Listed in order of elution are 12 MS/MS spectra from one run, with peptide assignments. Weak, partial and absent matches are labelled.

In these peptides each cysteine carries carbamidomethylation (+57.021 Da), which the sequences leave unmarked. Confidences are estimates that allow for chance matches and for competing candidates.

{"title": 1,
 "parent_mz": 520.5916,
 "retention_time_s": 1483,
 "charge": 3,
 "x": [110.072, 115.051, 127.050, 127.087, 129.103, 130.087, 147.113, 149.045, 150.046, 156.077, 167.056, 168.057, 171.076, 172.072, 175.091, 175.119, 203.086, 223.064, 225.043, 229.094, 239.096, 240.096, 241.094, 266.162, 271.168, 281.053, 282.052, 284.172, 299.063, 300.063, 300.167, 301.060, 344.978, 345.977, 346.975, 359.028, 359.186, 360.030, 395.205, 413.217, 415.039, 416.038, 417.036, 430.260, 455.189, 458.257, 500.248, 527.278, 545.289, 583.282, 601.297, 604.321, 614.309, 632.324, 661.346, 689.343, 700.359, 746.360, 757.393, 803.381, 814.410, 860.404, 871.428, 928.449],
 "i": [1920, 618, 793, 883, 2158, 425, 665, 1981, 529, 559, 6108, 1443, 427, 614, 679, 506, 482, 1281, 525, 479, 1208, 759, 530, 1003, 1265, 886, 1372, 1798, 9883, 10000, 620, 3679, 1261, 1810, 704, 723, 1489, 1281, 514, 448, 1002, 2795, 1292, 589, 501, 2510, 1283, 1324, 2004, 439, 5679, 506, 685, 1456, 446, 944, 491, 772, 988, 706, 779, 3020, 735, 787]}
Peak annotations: 147.113 = y1 +K | 284.172 = y2 +H | 413.217 = y3 +E | 500.248 = y4 +S | 601.297 = y5 +T | 700.359 = y6 +V | 757.393 = y7 +G | 814.410 = y8 +G | 871.428 = y9 +G | 928.449 = y10 +G | 359.186 = b3 +RAM | 458.257 = b4 +V | 545.289 = b5 +S | 632.324 = b6 +S | 689.343 = b7 +G | 746.360 = b8 +G | 803.381 = b9 +G | 860.404 = b10 +G | 129.103 = y1-H2O | 130.087 = y1-NH3 | 266.162 = y2-H2O | 395.205 = y3-H2O | 583.282 = y5-H2O | 527.278 = b5-H2O | 614.309 = b6-H2O | 430.260 = a4 | 604.321 = a6 | 661.346 = a7 | 172.072 = int. GGG | 229.094 = int. GGGG | 455.189 = int. TSEH | 110.072 = immonium H
Match: RAMVSSGGGGVTSEHK (confidence 0.99)
Mods: none

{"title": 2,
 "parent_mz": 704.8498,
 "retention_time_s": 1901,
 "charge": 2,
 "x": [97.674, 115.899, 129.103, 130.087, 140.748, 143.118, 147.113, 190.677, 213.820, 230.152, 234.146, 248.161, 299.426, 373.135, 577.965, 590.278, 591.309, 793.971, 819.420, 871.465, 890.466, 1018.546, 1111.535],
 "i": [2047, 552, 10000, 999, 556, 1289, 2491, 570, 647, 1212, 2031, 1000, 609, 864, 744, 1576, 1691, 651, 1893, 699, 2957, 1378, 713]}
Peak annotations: 147.113 = y1 +K | 234.146 = y2 +S | 591.309 = y7 | 819.420 = y9 +LD | 890.466 = y10 +A | 1018.546 = y11 +K | 590.278 = b6 | 129.103 = y1-H2O | 130.087 = y1-NH3 | 373.135 = b4-H2O | 230.152 = int. TK
Match: DSSTKALDGAGTASK (confidence 0.90)
Mods: none

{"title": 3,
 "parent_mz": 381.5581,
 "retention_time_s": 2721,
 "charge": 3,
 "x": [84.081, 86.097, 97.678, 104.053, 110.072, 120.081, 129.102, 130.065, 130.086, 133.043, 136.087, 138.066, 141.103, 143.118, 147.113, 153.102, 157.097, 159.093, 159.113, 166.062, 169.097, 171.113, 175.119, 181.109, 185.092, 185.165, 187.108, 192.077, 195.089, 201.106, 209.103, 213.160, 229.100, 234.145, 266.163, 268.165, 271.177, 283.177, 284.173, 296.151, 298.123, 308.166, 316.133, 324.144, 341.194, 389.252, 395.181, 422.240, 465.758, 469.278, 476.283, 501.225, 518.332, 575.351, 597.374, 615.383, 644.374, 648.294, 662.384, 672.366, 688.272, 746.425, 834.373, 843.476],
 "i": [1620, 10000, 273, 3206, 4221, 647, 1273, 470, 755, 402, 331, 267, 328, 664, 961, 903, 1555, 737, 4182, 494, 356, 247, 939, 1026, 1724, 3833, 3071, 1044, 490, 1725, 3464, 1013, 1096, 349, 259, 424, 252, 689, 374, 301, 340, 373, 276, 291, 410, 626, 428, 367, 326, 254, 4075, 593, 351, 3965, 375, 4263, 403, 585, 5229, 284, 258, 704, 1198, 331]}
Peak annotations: 147.113 = y1 +K | 234.145 = y2 +S | 518.332 = y5 +GKV | 615.383 = y6 +P | 746.425 = y7 +M | 843.476 = y8 +P | 422.240 = y8(2+) | 465.758 = y9(2+) +S | 213.160 = b2 +IV | 129.102 = y1-H2O | 130.086 = y1-NH3 | 597.374 = y6-H2O | 185.165 = a2 | 283.177 = int. PGK | 298.123 = int. SPM-H2O | 316.133 = int. SPM | 469.278 = int. PGKVS | 84.081 = immonium K-NH3 | 86.097 = immonium L/I | 104.053 = immonium M
Match: IVSPMPGKVSK (confidence 0.99)
Mods: none

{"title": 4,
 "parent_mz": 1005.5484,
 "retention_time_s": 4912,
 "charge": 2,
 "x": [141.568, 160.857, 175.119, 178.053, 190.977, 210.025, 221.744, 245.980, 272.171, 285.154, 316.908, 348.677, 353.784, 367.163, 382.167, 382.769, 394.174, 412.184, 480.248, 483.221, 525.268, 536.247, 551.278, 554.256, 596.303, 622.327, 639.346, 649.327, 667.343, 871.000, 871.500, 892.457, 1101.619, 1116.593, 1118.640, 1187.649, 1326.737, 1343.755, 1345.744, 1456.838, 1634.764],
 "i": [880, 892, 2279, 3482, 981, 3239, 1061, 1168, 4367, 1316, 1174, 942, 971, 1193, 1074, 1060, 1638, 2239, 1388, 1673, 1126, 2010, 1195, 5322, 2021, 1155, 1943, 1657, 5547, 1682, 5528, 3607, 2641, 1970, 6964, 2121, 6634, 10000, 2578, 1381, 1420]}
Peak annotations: 175.119 = y1 +R | 272.171 = y2 +P | 1118.640 = y10 | 1343.755 = y13 +PGA | 1456.838 = y14 +L | 871.000 = y18(2+) | 412.184 = b5 | 483.221 = b6 +A | 554.256 = b7 +A | 667.343 = b8 +L | 892.457 = b11 +PGA | 1101.619 = y10-NH3 | 1326.737 = y13-NH3 | 394.174 = b5-H2O | 536.247 = b7-H2O | 649.327 = b8-H2O | 639.346 = a8 | 285.154 = int. AAAA
Match: GPDAAAALPGAPPPGQTLRPR (confidence 0.90)
Mods: none

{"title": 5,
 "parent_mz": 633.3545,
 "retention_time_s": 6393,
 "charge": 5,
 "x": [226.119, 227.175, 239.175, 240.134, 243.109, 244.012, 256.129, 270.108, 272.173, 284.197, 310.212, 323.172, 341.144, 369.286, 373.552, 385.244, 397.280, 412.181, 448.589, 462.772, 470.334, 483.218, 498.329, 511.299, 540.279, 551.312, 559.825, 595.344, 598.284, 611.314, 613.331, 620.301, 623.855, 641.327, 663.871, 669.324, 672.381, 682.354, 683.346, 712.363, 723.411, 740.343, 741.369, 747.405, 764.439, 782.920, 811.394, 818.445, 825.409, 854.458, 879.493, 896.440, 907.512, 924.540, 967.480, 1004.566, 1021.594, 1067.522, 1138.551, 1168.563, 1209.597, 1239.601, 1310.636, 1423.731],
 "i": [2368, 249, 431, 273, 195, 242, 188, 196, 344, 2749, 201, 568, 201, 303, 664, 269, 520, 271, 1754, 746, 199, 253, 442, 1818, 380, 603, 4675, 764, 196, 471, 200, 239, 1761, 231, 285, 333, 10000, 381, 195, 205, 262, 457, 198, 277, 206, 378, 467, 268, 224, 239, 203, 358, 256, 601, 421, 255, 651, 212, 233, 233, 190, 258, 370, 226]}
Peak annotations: 272.173 = y2 +PR | 924.540 = y8 | 462.772 = y8(2+) | 1021.594 = y9 +P | 511.299 = y9(2+) | 559.825 = y10(2+) +P | 373.552 = y10(3+) | 595.344 = y11(2+) +A | 623.855 = y12(2+) +G | 672.381 = y13(2+) +P | 448.589 = y13(3+) | 764.439 = y15(2+) +AL | 284.197 = b3 +GLL | 397.280 = b4 +L | 498.329 = b5 +T | 747.405 = b15(2+) | 782.920 = b16(2+) +A | 818.445 = b17(2+) +A | 907.512 = y8-NH3 | 1004.566 = y9-NH3 | 551.312 = y10-NH3(2+) | 663.871 = y13-NH3(2+) | 879.493 = b9-NH3 | 369.286 = a4 | 470.334 = a5 | 226.119 = int. PGA | 227.175 = int. LL | 243.109 = int. NQ | 270.108 = int. GPD | 323.172 = int. PGAP | 341.144 = int. GPDA
Match: GLLLTNQGVEKGPDAAAALPGAPPPGQTLRPR (confidence 0.90)
Mods: none

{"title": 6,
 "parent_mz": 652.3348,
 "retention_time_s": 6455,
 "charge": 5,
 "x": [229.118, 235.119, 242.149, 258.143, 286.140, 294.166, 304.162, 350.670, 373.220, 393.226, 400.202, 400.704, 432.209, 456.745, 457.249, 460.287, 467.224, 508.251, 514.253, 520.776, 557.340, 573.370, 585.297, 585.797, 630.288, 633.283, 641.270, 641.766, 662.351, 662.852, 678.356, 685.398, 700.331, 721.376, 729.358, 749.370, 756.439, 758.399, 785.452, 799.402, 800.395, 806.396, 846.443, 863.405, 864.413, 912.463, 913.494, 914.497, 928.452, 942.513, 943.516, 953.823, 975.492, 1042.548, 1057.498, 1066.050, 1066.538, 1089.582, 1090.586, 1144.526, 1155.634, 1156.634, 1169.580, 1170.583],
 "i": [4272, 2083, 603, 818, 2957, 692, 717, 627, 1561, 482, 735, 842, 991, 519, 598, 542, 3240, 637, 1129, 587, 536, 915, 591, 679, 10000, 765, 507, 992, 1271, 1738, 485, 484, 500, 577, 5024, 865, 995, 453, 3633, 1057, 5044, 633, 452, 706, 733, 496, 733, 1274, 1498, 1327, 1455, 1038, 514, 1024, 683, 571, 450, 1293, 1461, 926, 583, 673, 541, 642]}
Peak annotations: 304.162 = y2 +ER | 467.224 = y3 +Y | 630.288 = y4 +Y | 729.358 = y5 +V | 800.395 = y6 +A | 400.704 = y6(2+) | 928.452 = y7 +Q | 1057.498 = y8 +E | 1144.526 = y9 +S | 953.823 = y23(3+) | 229.118 = b2 +DL | 286.140 = b3 +G | 678.356 = b12-H2O(2+) | 258.143 = a3 | 242.149 = int. LQ | 508.251 = int. SYTR
Match: DLGLSYTRPLQENEKKQLSEQAVYYER (confidence 0.90)
Mods: none
Probable co-eluting peptide: YRGHWVLQEPDIAITR, charge 3, m/z 652.02; its peaks: 460.287 = y4 | 514.253 = b4 | 573.370 = y5 | 700.331 = b5 | 785.452 = y7 | 799.402 = b6 | 914.497 = y8 | 1042.548 = y9 | 1155.634 = y10 | 1169.580 = b9

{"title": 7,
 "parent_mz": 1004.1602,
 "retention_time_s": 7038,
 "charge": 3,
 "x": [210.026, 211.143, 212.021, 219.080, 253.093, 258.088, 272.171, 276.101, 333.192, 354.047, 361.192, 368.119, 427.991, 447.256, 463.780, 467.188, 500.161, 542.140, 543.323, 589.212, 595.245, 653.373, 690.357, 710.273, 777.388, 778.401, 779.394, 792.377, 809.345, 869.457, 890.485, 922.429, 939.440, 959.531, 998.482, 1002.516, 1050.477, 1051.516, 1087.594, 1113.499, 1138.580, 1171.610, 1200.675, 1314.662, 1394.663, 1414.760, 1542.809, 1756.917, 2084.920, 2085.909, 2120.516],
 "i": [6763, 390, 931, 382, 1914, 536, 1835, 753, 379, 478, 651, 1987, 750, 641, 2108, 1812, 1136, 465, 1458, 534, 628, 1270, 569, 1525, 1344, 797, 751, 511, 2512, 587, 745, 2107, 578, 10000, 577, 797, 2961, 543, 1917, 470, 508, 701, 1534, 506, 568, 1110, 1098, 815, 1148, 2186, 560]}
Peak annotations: 333.192 = y3 +GTR | 543.323 = y5 +PL | 463.780 = y8(2+) +QRV | 219.080 = b2 +MS | 276.101 = b3 +G | 2084.920 = b18 | 258.088 = b3-H2O | 998.482 = prec-NH3(3+) | 2085.909 = b18 13C
Match: MSGLQTSFDRNTCILMNDQRVPLGTR (confidence 0.60)
Probable co-eluting peptide: DHDVQDVLQPPNLVTYR, charge 2, m/z 1005.01; its peaks: 253.093 = b2 | 368.119 = b3 | 467.188 = b4 | 595.245 = b5 | 710.273 = b6 | 809.345 = b7 | 922.429 = b8 | 959.531 = y8 | 1087.594 = y9 | 1200.675 = y10 | 1756.917 = y15

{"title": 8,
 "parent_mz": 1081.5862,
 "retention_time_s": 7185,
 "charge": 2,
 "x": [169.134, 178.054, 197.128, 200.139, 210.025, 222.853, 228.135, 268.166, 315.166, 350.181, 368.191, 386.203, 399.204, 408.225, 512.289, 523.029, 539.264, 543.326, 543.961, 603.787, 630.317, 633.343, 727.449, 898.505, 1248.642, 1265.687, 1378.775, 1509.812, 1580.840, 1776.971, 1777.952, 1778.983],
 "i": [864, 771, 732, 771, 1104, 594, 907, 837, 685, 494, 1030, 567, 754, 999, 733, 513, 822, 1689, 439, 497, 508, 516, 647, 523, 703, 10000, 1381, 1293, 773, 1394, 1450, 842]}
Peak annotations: 543.326 = y5 | 727.449 = y7 +AI | 1265.687 = y12 | 633.343 = y12(2+) | 1378.775 = y13 +L | 1509.812 = y14 +M | 1580.840 = y15 +A | 1776.971 = y17 +PV | 228.135 = b2 +QV | 315.166 = b3 +S | 386.203 = b4 +A | 1248.642 = y12-NH3 | 368.191 = b4-H2O | 200.139 = a2 | 169.134 = int. PV-CO | 197.128 = int. PV | 268.166 = int. APV | 399.204 = int. PVAM | 512.289 = int. PVAML
Match: QVSAPVAMLPPNTEAIPATVR (confidence 0.90)
Mods: none

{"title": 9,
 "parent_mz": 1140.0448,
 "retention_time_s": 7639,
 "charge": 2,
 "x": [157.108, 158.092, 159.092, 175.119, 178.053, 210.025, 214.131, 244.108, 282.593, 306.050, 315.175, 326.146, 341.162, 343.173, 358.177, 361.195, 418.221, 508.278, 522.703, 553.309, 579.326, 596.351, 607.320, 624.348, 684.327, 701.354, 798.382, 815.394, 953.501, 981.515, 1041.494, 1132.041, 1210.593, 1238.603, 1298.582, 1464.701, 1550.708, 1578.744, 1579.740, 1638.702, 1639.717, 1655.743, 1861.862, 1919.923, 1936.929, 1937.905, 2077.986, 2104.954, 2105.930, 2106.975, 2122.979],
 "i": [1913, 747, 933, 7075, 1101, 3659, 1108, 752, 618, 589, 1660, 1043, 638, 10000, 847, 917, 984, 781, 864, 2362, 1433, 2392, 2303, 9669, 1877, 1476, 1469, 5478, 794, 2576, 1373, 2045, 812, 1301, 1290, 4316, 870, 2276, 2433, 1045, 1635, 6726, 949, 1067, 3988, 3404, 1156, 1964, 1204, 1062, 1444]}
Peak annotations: 175.119 = y1 +R | 361.195 = y2 +W | 418.221 = y3 +G | 701.354 = y5 +PW | 815.394 = y6 +N | 1041.494 = y8 +PE | 1298.582 = y10 +PC | 1655.743 = y13 +PPY | 1936.929 = y16 +PLA | 2122.979 = y18 +GE | 214.131 = b2 +RG | 343.173 = b3 +E | 553.309 = b5 +PL | 624.348 = b6 +A | 981.515 = b9 +PPY | 1238.603 = b11 +PC | 1464.701 = b13 +PE | 1578.744 = b14 +N | 1861.862 = b16 +PW | 2104.954 = b18 +GW | 157.108 = y1-H2O | 158.092 = y1-NH3 | 684.327 = y5-NH3 | 1638.702 = y13-NH3 | 326.146 = b3-NH3 | 607.320 = b6-NH3 | 315.175 = a3 | 596.351 = a6 | 244.108 = int. WG | 341.162 = int. PWG | 358.177 = int. PPY | 159.092 = immonium W | 1579.740 = b14 13C | 1639.717 = y13-NH3 13C
Match: RGEPLAPPYPCPENPWGWR (confidence 0.99)
Mods: only the fixed ones

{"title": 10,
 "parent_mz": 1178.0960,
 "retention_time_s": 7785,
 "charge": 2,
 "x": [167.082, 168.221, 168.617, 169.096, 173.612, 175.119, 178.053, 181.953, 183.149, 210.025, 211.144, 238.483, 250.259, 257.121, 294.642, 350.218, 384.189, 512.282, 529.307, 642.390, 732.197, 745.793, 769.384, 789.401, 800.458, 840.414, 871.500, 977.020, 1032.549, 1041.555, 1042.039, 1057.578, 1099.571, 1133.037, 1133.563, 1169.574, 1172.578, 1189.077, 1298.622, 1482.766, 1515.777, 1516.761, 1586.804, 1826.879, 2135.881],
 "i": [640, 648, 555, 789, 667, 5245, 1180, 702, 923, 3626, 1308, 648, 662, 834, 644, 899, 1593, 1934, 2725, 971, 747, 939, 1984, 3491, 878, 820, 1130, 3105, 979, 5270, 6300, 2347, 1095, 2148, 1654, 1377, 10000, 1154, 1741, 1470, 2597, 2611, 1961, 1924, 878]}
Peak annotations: 175.119 = y1 +R | 529.307 = y5 | 642.390 = y6 +L | 800.458 = y8 +AS | 871.500 = y9 +A | 1057.578 = y10 +W | 1515.777 = y14 | 1586.804 = y15 +A | 977.020 = y18(2+) +PLR | 1041.555 = y19(2+) +E | 769.384 = b7 | 840.414 = b8 +A | 1169.574 = b11 +PTM | 1298.622 = b12 +E | 1826.879 = b17 | 512.282 = y5-NH3 | 1032.549 = y19-H2O(2+) | 169.096 = int. AP | 183.149 = int. PL-CO | 211.144 = int. PL
Match: SADEPLRAPTMEWAASLPASVR (confidence 0.99)
Mods: none

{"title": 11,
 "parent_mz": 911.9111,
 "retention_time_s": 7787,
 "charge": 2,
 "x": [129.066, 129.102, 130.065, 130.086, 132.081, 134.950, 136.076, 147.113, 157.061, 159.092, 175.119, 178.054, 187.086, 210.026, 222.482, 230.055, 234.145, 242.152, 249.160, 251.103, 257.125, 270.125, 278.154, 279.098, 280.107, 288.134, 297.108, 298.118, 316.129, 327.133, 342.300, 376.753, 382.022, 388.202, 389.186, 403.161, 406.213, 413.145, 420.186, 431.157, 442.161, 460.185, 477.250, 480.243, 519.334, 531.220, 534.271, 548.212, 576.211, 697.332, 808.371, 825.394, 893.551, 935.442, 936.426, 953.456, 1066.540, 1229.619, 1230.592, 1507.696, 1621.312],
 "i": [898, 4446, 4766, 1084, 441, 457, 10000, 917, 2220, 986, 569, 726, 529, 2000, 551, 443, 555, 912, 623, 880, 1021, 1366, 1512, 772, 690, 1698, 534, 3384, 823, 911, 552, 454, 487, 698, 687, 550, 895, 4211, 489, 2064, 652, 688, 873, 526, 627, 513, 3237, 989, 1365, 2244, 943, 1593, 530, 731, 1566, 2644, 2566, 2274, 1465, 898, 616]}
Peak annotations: 147.113 = y1 +K | 278.154 = y2 +M | 406.213 = y3 +Q | 477.250 = y4 +A | 534.271 = y5 +G | 697.332 = y6 +Y | 825.394 = y7 +Q | 953.456 = y8 +Q | 1066.540 = y9 +I | 1507.696 = y12 +DYY | 316.129 = b2 +EW | 431.157 = b3 +D | 129.102 = y1-H2O | 130.086 = y1-NH3 | 388.202 = y3-H2O | 389.186 = y3-NH3 | 808.371 = y7-NH3 | 936.426 = y8-NH3 | 298.118 = b2-H2O | 413.145 = b3-H2O | 576.211 = b4-H2O | 288.134 = a2 | 403.161 = a3 | 129.066 = int. GA | 242.152 = int. IQ | 251.103 = int. DY-CO | 257.125 = int. QQ | 279.098 = int. DY | 327.133 = int. YY | 420.186 = int. QQY | 442.161 = int. DYY | 136.076 = immonium Y | 159.092 = immonium W
Match: EWDYYIQQYGAQMK (confidence 0.99)
Mods: none

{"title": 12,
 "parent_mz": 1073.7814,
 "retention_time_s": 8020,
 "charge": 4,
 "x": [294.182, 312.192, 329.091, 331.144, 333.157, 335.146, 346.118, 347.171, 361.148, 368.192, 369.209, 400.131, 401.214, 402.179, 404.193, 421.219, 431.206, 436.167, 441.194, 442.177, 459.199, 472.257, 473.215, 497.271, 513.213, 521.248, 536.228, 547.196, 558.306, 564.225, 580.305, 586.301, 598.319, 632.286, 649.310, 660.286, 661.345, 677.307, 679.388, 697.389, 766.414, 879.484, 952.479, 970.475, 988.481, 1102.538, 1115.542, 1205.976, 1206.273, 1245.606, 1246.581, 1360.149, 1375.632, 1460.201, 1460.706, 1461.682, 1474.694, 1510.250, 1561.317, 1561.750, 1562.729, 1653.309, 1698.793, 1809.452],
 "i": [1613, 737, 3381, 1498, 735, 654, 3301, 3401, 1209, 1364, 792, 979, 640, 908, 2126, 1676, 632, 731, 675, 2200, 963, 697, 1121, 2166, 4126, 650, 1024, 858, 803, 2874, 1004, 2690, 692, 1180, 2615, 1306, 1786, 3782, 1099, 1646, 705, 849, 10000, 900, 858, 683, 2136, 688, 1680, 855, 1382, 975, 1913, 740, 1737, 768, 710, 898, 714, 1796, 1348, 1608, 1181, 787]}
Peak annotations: 335.146 = y2 +CR | 661.345 = y6 | 952.479 = y9 +PGH | 1115.542 = y10 +Y | 1246.581 = y11 +M | 1375.632 = y12 +E | 1474.694 = y13 +V | 521.248 = y14(3+) +S | 1698.793 = y15 +H | 1360.149 = y24(2+) | 1460.201 = y26(2+) +SL | 347.171 = b3 +AFQ | 404.193 = b4 +G | 564.225 = b5 +C | 677.307 = b6 +L | 988.481 = b9 +PTI | 1460.706 = b14 | 431.206 = y3-NH3 | 547.196 = b5-NH3 | 660.286 = b6-NH3 | 970.475 = b9-H2O | 536.228 = a5 | 649.310 = a6 | 294.182 = int. LPT-H2O | 312.192 = int. LPT | 331.144 = int. GCL | 333.157 = int. FQG | 346.118 = int. QGC | 459.199 = int. QGCL | 497.271 = int. PTIGQ | 598.319 = int. PTIGQT
Match: AFQGCLPTIGQTVSLTEVTYGKEIHSVEMYPGHGGVICR (confidence 0.90)
Mods: only the fixed ones

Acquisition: Species listed for the study: Leishmania tarentolae and Trypanosoma cruzi cruzi. The proteins had been digested by trypsin. Acquisition details: instrument Q Exactive, fragmentation HCD.